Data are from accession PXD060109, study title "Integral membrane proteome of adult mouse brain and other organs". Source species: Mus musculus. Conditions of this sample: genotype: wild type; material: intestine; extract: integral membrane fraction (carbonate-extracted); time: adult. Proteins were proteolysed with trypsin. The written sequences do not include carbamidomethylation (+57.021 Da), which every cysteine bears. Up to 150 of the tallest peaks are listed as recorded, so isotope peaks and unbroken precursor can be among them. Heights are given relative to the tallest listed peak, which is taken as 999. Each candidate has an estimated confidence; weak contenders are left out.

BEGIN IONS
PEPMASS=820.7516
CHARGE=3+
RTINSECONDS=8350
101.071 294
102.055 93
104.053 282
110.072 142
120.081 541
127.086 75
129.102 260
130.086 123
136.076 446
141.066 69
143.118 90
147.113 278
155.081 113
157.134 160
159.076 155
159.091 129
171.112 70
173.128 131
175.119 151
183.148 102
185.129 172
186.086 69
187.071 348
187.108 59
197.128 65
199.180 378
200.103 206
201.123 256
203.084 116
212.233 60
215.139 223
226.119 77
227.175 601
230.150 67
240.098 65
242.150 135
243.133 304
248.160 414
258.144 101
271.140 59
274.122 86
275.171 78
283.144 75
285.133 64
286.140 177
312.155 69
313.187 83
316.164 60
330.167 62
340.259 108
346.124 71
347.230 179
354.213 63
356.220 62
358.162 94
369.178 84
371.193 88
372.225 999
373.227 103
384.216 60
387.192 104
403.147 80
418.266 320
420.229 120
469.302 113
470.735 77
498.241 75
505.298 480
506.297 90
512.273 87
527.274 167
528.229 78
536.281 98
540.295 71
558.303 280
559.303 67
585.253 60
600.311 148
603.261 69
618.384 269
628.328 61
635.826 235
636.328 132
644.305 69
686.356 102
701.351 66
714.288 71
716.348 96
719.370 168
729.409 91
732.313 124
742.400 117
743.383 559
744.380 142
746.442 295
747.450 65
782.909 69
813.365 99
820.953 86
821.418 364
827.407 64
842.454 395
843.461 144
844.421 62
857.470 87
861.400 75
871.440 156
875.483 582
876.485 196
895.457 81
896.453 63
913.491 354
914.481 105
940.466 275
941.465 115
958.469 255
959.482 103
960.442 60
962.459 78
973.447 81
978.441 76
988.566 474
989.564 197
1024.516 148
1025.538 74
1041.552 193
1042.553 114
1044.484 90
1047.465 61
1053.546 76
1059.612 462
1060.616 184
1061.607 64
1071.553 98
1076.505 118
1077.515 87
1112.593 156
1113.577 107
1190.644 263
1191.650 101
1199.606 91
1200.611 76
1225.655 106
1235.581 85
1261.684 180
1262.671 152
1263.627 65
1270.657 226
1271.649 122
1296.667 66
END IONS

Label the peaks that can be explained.
101.071 -> imm. Q, 102.055 -> imm. E, 120.081 -> imm. F, 129.102 -> y1-H2O, 130.086 -> y1-NH3, 147.113 -> y1, 159.076 -> a2, 159.091 -> imm. W, 187.071 -> b2, 201.123 -> y2-NH3, 226.119 -> int(PGA), 258.144 -> a3, 271.140 -> y5-NH3^2+, 275.171 -> y3, 286.140 -> b3, 312.155 -> int(EVT-H2O), 313.187 -> int(LAQ), 330.167 -> int(EVT), 346.124 -> int(TDE), 354.213 -> y4-H2O, 369.178 -> b4-H2O, 372.225 -> y4, 373.227 -> y4 iso1, 387.192 -> b4, 558.303 -> y5, 559.303 -> y5 iso1, 686.356 -> y6, 714.288 -> b7-H2O, 743.383 -> y7, 813.365 -> b8-H2O, 842.454 -> y8, 843.461 -> y8 iso1, 913.491 -> y9, 978.441 -> b9, 1024.516 -> y10-NH3, 1041.552 -> y10, 1042.553 -> y10 iso1, 1047.465 -> b10-H2O, 1112.593 -> y11, 1235.581 -> b12

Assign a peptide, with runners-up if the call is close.
#1 GEVTDETVFSVALAQAVGQWPGAK, probability 0.99
Probable second peptide in the scan: LLLESGEESLQAMALEQISAVTK/3 at m/z 820.77, with 227.175 -> b2, 248.160 -> y2, 340.259 -> b3, 347.230 -> y3, 418.266 -> y4, 469.302 -> b4, 505.298 -> y5, 618.384 -> y6, 742.400 -> b7, 746.442 -> y7, 871.440 -> b8, 875.483 -> y8, 958.469 -> b9, 988.566 -> y9, 1059.612 -> y10, 1071.553 -> b10, 1190.644 -> y11, 1261.684 -> y12, 1270.657 -> b12